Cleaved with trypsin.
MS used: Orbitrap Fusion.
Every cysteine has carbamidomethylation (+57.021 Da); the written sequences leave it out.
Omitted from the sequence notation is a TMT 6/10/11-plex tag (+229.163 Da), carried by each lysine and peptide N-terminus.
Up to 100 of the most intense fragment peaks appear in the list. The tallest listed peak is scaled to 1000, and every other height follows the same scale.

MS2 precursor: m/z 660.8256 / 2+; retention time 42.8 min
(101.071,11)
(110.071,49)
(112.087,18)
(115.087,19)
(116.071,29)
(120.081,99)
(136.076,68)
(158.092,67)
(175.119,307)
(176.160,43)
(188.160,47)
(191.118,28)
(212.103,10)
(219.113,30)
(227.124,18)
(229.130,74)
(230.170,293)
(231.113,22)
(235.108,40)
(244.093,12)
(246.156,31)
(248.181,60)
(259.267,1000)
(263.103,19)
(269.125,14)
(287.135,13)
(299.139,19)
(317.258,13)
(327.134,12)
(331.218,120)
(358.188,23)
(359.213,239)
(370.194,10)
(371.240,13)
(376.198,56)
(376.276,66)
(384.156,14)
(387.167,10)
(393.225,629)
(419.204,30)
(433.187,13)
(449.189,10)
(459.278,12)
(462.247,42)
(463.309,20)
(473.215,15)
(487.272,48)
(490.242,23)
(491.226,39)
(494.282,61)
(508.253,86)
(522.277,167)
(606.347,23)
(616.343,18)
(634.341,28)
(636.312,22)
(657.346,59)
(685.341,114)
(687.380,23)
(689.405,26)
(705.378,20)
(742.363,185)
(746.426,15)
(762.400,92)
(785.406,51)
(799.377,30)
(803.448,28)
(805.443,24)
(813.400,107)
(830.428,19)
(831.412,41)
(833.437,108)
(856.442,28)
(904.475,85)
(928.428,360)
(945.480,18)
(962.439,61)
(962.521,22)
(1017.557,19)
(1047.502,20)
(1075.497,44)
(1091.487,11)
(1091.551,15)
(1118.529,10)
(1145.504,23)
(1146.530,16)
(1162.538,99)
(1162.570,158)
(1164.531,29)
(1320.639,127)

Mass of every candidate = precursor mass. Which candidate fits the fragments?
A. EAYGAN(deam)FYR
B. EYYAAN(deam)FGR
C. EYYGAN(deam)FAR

Chosen: C (EYYGAN(deam)FAR). In terms of matched b and y ions, the counts are 4 for A, 8 for B and 15 for C.

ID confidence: 99%
Fragment assignments: immonium R-NH3 at 112.087; immonium F at 120.081; immonium Y at 136.076; y1-NH3 at 158.092; y1 at 175.119; int FA-CO at 191.118; int FA at 219.113; y2-NH3 at 229.130; whole tag at 230.170; int N(deam)F-CO at 235.108; int GAN(deam) at 244.093; y2 at 246.156; int N(deam)F at 263.103; int YY-CO at 299.139; int YY at 327.134; a1 at 331.218; b1 at 359.213; y3-NH3 at 376.198; int YYG at 384.156; y3 at 393.225; y8-NH3²⁺ at 473.215; y4-H2O at 490.242; y4-NH3 at 491.226; a2 at 494.282; y4 at 508.253; b2 at 522.277; y6 at 636.312; a3 at 657.346; b3 at 685.341; b4 at 742.363; a5 at 785.406; y7 at 799.377; b5 at 813.400; b6 at 928.428; y8 at 962.439; a7 at 1047.502; b7 at 1075.497; b8 at 1146.530; precursor at 1320.639